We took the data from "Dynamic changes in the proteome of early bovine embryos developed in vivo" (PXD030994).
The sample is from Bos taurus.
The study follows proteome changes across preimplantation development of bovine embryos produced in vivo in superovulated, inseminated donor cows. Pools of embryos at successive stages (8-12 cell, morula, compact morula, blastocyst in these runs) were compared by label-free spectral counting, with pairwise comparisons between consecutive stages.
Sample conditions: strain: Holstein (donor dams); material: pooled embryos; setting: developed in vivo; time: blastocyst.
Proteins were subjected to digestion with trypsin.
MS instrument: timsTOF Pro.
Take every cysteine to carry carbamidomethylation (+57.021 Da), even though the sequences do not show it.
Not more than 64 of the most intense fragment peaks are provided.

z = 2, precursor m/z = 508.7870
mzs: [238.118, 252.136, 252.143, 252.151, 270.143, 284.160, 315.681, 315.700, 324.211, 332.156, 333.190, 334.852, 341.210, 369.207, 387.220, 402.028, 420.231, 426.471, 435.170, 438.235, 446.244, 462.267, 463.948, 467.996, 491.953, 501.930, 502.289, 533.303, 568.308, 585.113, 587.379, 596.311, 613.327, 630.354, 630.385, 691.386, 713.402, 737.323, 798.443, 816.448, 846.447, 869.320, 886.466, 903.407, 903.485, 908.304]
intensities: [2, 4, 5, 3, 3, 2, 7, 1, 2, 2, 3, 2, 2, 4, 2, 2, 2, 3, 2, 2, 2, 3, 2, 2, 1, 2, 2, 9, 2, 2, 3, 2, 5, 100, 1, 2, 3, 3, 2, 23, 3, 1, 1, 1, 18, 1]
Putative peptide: ISSVPAISSR
P(correct): 99%
Modifications: none | Chemical formula: C43H77N13O15 | Precursor error: -6.6 ppm | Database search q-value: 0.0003 | Precursor neutral mass: 1015.559 Da
Interpreted peaks: b3-18 (270.14), int. SVP (284.16), y6^2 (315.68), y3-17 (332.16), b4-18 (369.21), b4 (387.22), y4 (462.27), y5 (533.30), y6-17 (613.33), y6 (630.35), y8-18 (798.44), y8 (816.45), y9-17 (886.47), y9 (903.49)